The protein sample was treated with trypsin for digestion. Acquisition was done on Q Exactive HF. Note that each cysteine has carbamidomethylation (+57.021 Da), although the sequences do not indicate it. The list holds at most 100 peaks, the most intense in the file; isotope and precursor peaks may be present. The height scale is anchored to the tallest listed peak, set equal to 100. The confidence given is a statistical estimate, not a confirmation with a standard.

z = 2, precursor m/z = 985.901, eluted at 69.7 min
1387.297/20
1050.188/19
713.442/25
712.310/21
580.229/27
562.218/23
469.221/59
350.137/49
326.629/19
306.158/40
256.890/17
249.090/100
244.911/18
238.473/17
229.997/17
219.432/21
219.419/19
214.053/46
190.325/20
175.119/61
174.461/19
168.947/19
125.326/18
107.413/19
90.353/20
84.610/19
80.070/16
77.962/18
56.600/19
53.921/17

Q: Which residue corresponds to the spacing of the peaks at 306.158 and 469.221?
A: It works out to 163.063, which fits tyrosine (Y) (residue mass 163.063).

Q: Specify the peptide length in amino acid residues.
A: The peptide is 15 residues long.

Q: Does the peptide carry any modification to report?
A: Yes, as follows: oxidation on M2.

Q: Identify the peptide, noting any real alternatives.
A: TM[Oxidation]TTEYQEQMNEYMR
Probability: 99%

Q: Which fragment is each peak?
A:
* 175.119 = y1
* 249.090 = b2
* 306.158 = y2
* 350.137 = b3
* 469.221 = y3
* 562.218 = b5-H2O
* 580.229 = b5
* 712.310 = y5

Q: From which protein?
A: Cytochrome c oxidase subunit 4 (CNAG_01991, J9W241), residues 131 to 145.

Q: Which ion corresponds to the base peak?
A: m/z 249.090 represents b2, namely the first 2 residues (TM), charge 1+.